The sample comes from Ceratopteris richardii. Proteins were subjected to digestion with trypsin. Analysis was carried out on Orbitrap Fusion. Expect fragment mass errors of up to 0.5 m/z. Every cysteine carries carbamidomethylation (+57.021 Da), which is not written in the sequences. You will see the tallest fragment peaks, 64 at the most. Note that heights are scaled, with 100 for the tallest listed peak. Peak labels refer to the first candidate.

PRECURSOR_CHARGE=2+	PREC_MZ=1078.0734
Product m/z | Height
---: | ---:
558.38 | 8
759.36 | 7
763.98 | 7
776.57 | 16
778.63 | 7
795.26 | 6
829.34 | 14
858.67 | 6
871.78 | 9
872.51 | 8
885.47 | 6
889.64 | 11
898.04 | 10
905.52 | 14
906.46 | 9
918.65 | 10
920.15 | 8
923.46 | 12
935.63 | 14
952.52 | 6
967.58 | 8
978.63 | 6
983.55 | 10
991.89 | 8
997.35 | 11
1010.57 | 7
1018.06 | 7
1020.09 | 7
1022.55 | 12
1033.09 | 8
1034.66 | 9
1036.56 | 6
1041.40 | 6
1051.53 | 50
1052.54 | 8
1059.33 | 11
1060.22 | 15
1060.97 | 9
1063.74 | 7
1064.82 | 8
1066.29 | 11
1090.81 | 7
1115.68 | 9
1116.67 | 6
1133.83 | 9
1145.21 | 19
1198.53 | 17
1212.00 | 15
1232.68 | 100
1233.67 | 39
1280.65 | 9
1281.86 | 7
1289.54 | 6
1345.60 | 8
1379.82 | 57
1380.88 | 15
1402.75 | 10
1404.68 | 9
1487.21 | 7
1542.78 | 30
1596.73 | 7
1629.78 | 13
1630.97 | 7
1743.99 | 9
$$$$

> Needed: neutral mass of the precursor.
In daltons, 2154.132, from (m/z − 1.00728) × 2.

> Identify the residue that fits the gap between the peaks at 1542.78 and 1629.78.
That is a gap of 87.00, so it matches serine (S) (residue mass 87.03).

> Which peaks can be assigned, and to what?
y9 = 1022.55 | y11 = 1232.68 | y12 = 1379.82 | y13 = 1542.78 | y14 = 1629.78 | y15 = 1743.99 | y15^2+ = 872.51 | b8 = 923.46 | b10 = 1133.83 | b11 = 1280.65 | b8-H2O = 905.52 | b10-H2O = 1115.68 | y7 or b7 = 776.57 | y11 iso1 = 1233.67 | y12 iso1 = 1380.88 | y14 iso1 = 1630.97

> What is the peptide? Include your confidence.
LGIQNSYFPLFVSEQALTK
ID confidence: 0.99
Other possibilities: nothing close

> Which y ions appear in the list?
y9, y11, y12, y13, y14 and y15.